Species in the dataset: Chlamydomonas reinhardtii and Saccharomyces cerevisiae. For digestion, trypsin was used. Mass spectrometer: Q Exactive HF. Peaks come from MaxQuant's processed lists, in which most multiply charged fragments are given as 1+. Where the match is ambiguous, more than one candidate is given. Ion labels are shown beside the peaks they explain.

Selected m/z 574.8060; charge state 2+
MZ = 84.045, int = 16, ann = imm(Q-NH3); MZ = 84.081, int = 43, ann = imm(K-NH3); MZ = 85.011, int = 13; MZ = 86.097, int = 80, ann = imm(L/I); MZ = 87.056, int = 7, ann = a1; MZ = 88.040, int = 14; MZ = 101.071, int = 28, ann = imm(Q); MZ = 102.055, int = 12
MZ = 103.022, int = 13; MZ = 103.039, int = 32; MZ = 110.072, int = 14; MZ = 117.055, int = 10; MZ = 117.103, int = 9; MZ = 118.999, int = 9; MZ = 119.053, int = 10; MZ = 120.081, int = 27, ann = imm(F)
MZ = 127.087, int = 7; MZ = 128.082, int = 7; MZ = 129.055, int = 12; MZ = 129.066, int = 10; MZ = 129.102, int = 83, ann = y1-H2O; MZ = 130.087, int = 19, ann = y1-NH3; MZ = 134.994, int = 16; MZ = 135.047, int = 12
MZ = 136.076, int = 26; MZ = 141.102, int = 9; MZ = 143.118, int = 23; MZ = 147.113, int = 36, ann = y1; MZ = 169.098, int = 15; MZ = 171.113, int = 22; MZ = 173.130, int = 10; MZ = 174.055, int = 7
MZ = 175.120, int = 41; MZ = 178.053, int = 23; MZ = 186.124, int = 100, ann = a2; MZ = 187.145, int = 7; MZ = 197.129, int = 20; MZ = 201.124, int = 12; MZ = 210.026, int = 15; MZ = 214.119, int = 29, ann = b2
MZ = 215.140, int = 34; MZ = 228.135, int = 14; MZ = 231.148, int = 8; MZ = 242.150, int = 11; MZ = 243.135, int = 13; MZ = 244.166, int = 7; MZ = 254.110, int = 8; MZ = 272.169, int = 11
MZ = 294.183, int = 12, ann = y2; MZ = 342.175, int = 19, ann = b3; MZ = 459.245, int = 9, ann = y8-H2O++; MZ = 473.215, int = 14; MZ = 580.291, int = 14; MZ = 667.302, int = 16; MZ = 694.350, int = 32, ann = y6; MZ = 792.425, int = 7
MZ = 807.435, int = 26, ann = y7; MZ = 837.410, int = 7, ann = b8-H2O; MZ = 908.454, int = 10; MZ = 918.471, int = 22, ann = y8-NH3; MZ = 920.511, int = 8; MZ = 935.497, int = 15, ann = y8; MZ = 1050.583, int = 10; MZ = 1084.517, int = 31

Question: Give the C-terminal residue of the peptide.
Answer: K (lysine).

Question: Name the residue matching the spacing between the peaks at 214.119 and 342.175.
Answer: The residue mass of glutamine (Q) is 128.059, which matches the gap of 128.056.

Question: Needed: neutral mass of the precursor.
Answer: Evaluating 2 × (m/z − 1.00728) gives 1147.597 Da.

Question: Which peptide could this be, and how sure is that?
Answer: NVQINGTQFK
Posterior probability: 99%